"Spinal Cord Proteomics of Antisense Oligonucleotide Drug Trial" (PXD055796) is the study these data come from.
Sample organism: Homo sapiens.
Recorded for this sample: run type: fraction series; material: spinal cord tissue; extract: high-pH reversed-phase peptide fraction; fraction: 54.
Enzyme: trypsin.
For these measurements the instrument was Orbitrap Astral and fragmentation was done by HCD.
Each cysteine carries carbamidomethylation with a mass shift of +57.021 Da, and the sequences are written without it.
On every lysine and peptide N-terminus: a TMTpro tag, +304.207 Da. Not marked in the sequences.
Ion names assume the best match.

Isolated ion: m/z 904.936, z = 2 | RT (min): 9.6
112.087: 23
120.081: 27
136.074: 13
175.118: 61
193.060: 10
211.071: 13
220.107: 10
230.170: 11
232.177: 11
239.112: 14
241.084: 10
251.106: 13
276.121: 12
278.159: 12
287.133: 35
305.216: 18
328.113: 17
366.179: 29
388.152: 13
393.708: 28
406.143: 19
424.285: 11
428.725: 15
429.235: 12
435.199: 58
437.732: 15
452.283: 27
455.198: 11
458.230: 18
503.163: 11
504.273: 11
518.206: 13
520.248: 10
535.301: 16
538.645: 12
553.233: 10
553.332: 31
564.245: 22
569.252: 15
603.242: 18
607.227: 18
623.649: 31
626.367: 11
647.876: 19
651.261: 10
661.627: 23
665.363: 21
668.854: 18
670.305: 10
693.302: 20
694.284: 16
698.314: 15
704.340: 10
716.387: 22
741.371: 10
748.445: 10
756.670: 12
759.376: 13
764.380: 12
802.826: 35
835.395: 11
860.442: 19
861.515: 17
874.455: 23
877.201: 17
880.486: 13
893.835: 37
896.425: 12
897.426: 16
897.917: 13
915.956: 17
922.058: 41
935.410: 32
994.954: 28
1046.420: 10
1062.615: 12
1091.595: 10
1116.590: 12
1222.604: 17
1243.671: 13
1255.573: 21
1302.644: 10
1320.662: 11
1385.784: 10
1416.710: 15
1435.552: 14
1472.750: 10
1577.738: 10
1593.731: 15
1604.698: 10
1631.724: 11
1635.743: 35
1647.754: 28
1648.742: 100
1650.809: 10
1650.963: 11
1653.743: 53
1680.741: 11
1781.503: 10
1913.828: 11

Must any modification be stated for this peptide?
No, none to report.

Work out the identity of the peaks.
y1	175.118
y3	435.199
y4	564.245
y7	935.410
b1	452.283
b2	553.332
b3	716.387
b5	874.455
b7	1116.590
y2-NH3	287.133
y11-H2O^2+	670.305
a1	424.285
prec-NH3^2+	896.425
imm(R-NH3)	112.087
imm(F)	120.081
imm(Y)	136.074
tag ion	305.216

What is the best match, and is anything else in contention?
- FTYSALEEEMER, probability 0.99

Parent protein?
Heme oxygenase 2 (HMOX2, P30519), residues 76 to 87.

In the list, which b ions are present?
b1, b2, b3, b5 and b7.

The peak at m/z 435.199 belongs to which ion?
Assignment for m/z 435.199: y3, i.e. the last 3 residues (MER), charge 1+.

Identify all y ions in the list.
y1, y3, y4 and y7.